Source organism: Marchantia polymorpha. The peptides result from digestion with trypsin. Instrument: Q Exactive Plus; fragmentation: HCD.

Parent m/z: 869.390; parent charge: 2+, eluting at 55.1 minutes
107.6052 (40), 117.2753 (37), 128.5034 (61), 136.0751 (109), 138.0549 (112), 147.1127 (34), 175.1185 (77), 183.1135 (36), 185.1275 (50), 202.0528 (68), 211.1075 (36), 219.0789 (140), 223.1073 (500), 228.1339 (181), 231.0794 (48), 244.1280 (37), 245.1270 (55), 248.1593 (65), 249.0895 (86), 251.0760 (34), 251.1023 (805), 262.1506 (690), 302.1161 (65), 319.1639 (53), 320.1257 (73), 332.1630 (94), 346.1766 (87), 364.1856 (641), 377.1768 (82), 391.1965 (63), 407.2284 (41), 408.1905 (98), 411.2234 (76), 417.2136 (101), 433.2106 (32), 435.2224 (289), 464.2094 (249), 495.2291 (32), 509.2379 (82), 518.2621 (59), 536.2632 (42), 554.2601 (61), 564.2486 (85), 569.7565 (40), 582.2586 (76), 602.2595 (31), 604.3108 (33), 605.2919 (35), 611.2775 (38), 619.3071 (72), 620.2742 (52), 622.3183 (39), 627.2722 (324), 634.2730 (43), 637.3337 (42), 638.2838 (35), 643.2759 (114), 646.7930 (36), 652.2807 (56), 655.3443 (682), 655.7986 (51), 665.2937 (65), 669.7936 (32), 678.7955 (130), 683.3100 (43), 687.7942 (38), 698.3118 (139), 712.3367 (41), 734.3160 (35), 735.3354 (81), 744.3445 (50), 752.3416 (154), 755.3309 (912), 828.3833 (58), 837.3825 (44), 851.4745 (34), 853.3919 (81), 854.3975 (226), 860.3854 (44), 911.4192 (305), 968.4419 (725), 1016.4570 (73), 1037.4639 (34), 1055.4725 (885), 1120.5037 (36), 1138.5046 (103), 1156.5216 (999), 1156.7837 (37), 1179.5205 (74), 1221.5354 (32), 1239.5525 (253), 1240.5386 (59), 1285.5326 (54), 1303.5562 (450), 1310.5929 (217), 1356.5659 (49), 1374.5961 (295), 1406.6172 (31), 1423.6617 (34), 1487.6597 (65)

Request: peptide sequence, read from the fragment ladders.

Precursor record: m/z 869.390 | charge 2+ | neutral mass 1736.765 Da.

Reading the y ions from the C-terminus, with water plus a proton (19.018) as the start:
y1 175.1185: +156.1007 = R
y2 262.1506: +87.0321 = S
y3 377.1768: +115.0262 = D
y4 464.2094: +87.0326 = S
y5 627.2722: +163.0628 = Y
y6 698.3118: +71.0396 = A
y7 755.3309: +57.0191 = G
y8 854.3975: +99.0666 = V
y9 911.4192: +57.0217 = G
y10 968.4419: +57.0227 = G
y11 1055.4725: +87.0306 = S
y12 1156.5216: +101.0491 = T
y13 1303.5562: +147.0346 = M(+15.99)
y14 1374.5961: +71.0399 = A
Whole peptide (MH+) minus the last y ion: 363.18 = a gap that this step does not resolve

b-ion ladder, read starting at the N-terminus, from a single proton (1.007):
b2 251.1023: +250.0950 = a gap that fits S + Y (order open)
b3 364.1856: +113.0833 = L/I
b4 435.2224: +71.0368 = A
b5 582.2586: +147.0362 = M(+15.99)
b6 683.3100: +101.0514 = T

From these steps alone: (250.0950 Da)LAM[Oxidation]TSGGVGAYSDSR. L = Leu or Ile.

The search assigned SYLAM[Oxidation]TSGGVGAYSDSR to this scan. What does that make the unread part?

- SY: calculated 250.095, observed 250.0950
Total: 1736.768 Da calculated, 1736.765 Da from the precursor.

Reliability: confident
Assignments:
136.0751  immonium Y
175.1185  y1
185.1275  int(LA)
219.0789  int(AM[Oxidation])
223.1073  a2
228.1339  int(VGA)
231.0794  int(M[Oxidation]T-H2O)
245.1270  y2-NH3
249.0895  int(M[Oxidation]T)
251.1023  b2
262.1506  y2
302.1161  int(AM[Oxidation]T-H2O)
320.1257  int(AM[Oxidation]T)
332.1630  int(LAM[Oxidation])
346.1766  b3-H2O
364.1856  b3
377.1768  y3
391.1965  int(VGAY)
407.2284  a4
417.2136  b4-H2O
433.2106  int(LAM[Oxidation]T)
435.2224  b4
464.2094  y4
495.2291  int(YLAM[Oxidation])
518.2621  b5-CH4SO
554.2601  a5
564.2486  b5-H2O
569.7565  y12-H2O²⁺
582.2586  b5
619.3071  b6-CH4SO
627.2722  y5
643.2759  y13-H2O²⁺
652.2807  y13²⁺
655.7986  y14-CH4SO²⁺
665.2937  b6-H2O
678.7955  y14-H2O²⁺
683.3100  b6
687.7942  y14²⁺
698.3118  y6
735.3354  y15-H2O²⁺
744.3445  y15²⁺
755.3309  y7
854.3975  y8
860.3854  precursor-H2O²⁺
911.4192  y9
968.4419  y10
1037.4639  y11-H2O
1055.4725  y11
1138.5046  y12-H2O
1156.5216  y12
1239.5525  y13-CH4SO
1303.5562  y13
1310.5929  y14-CH4SO
1374.5961  y14